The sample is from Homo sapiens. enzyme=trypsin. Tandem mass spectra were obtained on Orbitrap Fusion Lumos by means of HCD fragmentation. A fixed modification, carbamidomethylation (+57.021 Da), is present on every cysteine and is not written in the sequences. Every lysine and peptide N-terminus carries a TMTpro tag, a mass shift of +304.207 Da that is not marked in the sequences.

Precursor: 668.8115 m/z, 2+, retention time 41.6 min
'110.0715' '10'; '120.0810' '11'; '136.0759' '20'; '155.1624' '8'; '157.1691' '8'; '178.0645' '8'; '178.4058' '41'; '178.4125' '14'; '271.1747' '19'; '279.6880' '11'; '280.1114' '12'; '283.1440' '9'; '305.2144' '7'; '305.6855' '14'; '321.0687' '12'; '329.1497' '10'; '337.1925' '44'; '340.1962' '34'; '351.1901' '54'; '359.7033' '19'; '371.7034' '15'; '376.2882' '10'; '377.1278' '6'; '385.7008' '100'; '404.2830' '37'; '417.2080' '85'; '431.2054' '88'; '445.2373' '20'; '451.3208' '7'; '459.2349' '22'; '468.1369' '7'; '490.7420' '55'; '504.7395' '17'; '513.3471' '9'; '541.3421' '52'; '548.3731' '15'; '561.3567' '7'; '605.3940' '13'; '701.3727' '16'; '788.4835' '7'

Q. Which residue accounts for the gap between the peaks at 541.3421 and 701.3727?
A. Observed difference: 160.0306. Matching residue: cysteine (C) with carbamidomethylation. Residue mass: 160.0306.

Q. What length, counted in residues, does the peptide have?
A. 7 residues in total.

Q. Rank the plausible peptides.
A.
1. VHCCFYF 95%

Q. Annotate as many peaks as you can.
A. 110.0715 imm H | 120.0810 imm F | 136.0759 imm Y | 305.2144 tag ion | 329.1497 y2+ | 376.2882 a1+ | 404.2830 b1+ | 431.2054 b4++ | 468.1369 int. CCF | 504.7395 b5++ | 513.3471 a2+ | 541.3421 b2+ | 701.3727 b3+

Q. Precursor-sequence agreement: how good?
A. Theory gives m/z 668.8105; the error is then +1.5 ppm.

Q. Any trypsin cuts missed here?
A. No missed sites.

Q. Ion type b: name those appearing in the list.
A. b1, b2, b3, b4 and b5.

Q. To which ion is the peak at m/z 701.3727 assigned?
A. m/z: 701.3727 | Ion: b3+ | Description: the first 3 residues (VHC), charge 1+